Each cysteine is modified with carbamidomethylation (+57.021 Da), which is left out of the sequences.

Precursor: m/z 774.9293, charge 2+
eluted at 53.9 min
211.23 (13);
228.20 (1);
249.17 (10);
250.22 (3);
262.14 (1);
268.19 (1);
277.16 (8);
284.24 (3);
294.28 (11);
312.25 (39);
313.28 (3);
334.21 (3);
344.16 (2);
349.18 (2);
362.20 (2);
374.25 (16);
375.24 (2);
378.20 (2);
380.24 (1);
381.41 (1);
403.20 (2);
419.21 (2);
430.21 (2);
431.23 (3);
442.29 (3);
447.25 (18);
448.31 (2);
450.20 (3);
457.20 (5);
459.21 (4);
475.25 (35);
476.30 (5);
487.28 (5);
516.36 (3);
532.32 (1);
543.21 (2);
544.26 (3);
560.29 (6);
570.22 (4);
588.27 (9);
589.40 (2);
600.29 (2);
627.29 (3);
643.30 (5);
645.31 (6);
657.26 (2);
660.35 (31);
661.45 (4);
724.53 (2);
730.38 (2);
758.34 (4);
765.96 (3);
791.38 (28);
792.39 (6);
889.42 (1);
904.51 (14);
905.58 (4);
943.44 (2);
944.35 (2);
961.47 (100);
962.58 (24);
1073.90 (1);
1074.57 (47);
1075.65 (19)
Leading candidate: TPIYIGIMPLTSSR
Estimated probability: 0.99
Alternative assignments: none
PTMs: none
Monoisotopic mass: 1547.8382 Da
Error: +3.8 ppm
Cleavages seen: 10 of 13
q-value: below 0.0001
Organism: Bacillus subtilis
Measured neutral mass: 1547.844 Da
Fragment ions: 262.14 y2 +SR, 349.18 y3 +S, 450.20 y4 +T, 660.35 y6 +PL, 791.38 y7 +M, 904.51 y8 +I, 961.47 y9 +G, 1074.57 y10 +I, 724.53 y13^2 +PIY, 312.25 b3 +TPI, 475.25 b4 +Y, 588.27 b5 +I, 645.31 b6 +G, 758.34 b7 +I, 889.42 b8 +M, 643.30 y6-17, 294.28 b3-18, 457.20 b4-18, 570.22 b5-18, 627.29 b6-18, 284.24 a3, 447.25 a4, 560.29 a5, 730.38 a7, 765.96 precursor-18^2, 476.30 b4 M+1, 589.40 b5 M+1, 661.45 y6 M+1, 792.39 y7 M+1, 905.58 y8 M+1, 962.58 y9 M+1, 1075.65 y10 M+1

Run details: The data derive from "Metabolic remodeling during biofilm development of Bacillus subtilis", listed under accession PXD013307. Biological source: Bacillus subtilis subsp. subtilis NCIB 3610 = ATCC 6051 = DSM 10. The sample: strain: NCIB 3610; material: pellicle biofilm cells; time: 28 h. The digest was prepared with trypsin. Fragmentation method: HCD. Fragment m/z values are accurate only to about 0.5.